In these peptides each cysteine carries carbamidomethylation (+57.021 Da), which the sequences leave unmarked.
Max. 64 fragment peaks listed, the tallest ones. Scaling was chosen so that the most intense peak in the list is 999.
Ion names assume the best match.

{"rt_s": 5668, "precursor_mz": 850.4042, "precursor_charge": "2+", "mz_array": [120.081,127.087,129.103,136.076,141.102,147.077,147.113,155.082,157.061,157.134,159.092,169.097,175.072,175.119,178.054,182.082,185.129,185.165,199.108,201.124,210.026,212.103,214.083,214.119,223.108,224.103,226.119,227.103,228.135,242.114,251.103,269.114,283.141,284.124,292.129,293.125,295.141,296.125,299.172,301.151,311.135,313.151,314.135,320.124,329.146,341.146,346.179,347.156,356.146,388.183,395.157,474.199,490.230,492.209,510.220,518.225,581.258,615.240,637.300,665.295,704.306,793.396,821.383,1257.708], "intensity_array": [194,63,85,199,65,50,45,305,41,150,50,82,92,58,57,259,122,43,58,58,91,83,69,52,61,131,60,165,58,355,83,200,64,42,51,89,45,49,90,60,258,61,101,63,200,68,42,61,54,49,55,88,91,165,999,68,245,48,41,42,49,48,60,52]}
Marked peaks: 182.082 y1, 269.114 y2, 356.146 y3, 510.220 y5, 581.258 y6, 185.129 b2, 299.172 b3, 251.103 y2-H2O, 395.157 y4-H2O, 492.209 y5-H2O, 157.134 a2, 127.087 PG-CO internal, 141.102 AP-CO internal, 147.077 SS-CO internal, 155.082 PG internal, 157.061 SS-H2O internal, 169.097 AP internal, 175.072 SS internal, 199.108 PE-CO internal, 212.103 NP internal, 224.103 PGS-H2O internal, 226.119 APG internal, 227.103 PE internal, 228.135 IN internal, 242.114 PGS internal, 292.129 SGF internal, 296.125 PES-H2O internal, 313.151 APGS internal, 314.135 PES internal, 329.146 PGSS internal, 341.146 NPE internal, 518.225 PESGF internal, 665.295 PESGFF internal, 120.081 immonium F, 136.076 immonium Y
Best match: AINPESGFFGVAPGSSY
Probability correct: 0.90
Close rivals: none in contention
Elemental formula: C78H110N18O25
Monoisotopic mass: 1698.7890 Da
Precursor error: +2.9 ppm
Residues whose order the peaks leave open: A1-I2, P4-V11, P13-G14

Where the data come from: Recorded for this sample: organism: Montipora capitata; material: coral tissue and skeletal matrix. Digested with trypsin. Spectra from Q Exactive, fragmentation method HCD.